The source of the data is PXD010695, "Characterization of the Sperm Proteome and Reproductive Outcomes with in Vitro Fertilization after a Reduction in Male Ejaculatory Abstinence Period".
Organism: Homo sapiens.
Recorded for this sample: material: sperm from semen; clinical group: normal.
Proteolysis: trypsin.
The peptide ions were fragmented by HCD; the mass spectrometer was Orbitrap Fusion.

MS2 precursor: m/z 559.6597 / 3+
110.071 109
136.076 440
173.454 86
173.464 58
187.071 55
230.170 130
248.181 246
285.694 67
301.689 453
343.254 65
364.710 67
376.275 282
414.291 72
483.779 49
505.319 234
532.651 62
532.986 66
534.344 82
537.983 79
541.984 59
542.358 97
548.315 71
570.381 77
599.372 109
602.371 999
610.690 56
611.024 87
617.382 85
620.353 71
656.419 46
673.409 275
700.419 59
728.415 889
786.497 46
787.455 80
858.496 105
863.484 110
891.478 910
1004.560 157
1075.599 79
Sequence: [TMT6plex]-LAQGEYIAPEK[TMT6plex] [almost certain]
Modified residues: a TMT 6/10/11-plex tag on the N-terminus and a TMT 6/10/11-plex tag on K11; Chemical formula: C71[13C]8H127N15[15N]2O22; Explained intensity: 75%; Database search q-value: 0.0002; Neutral mass: 1675.957 Da; Order not shown by the fragments: Q3-G4
Fragment matches: 602.371 = y3 | 891.478 = b6 | 728.415 = b5 | 301.689 = y3++ | 136.076 = immonium Y | 376.275 = y1 | 673.409 = y4 | 505.319 = y2 | 1004.560 = b7 | 230.170 = cleaved tag | 863.484 = a6 | 599.372 = b4 | 1075.599 = b8 | 414.291 = b2 | 343.254 = b1 | 700.419 = a5 | 187.071 = int(GE) | 786.497 = y5